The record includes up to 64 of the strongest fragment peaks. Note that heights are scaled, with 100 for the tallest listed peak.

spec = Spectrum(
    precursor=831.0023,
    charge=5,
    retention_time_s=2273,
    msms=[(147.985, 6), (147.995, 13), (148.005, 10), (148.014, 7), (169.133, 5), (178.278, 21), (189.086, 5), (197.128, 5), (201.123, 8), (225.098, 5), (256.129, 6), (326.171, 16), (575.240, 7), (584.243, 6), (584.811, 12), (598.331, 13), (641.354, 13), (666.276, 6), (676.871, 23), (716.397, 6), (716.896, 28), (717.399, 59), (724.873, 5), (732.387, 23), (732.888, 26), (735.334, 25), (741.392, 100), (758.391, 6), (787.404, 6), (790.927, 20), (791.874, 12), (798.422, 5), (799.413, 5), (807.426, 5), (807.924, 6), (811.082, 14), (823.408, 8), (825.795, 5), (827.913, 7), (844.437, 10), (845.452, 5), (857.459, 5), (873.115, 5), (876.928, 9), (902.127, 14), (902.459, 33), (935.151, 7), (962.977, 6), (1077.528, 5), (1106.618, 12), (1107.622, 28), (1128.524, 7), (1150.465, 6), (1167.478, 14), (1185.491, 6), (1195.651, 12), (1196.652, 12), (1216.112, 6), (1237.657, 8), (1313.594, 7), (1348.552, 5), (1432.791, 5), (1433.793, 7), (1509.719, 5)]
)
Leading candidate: TSLDNYSDTTSYVSSVASTSSDRIPSAYPAGLSSDRHKK (fairly confident)
Calculated monoisotopic mass: 4149.9727 Da | Precursor mass error: +0.6 ppm | Matched intensity: 23% | Protein's organism: Homo sapiens | Measured neutral mass: 4149.975 Da
Marked peaks:
857.459  y7
1195.651  y11
598.331  y11++
807.426  y15++
758.391  y21+++
787.404  y22+++ +S
1216.112  y23++ +A
811.082  y23+++
873.115  y25+++ +SV
902.127  y26+++ +S
935.151  y27+++ +V
189.086  b2 +TS
1185.491  b11
1348.552  b12 +Y
798.422  y15-H2O++
1167.478  b11-H2O
807.924  y15++ 13C
902.459  y26+++ 13C
1196.652  y11 13C

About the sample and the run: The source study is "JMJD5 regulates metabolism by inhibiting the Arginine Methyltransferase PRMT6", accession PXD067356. The study's record names Homo sapiens and Mus musculus. Recorded for this sample: genotype: JMJD5 catalytically dead mutant. Enzyme: trypsin. Instrument: Orbitrap Fusion Lumos; fragmentation: HCD.